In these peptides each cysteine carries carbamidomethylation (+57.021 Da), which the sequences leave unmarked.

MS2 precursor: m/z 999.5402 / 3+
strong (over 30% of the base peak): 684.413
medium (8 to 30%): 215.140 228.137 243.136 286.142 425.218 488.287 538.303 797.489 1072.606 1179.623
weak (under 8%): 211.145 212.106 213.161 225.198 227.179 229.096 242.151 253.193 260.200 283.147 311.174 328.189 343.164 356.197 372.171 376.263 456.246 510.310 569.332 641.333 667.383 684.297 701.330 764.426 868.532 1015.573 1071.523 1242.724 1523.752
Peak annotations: -
First choice: none found
Observed mass: 2995.599 Da

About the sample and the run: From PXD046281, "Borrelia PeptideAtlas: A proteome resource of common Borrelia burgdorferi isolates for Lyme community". Sampled organism(s): Borreliella burgdorferi. Conditions of this sample: strain: B31; time: stationary phase; method: Q Exactive.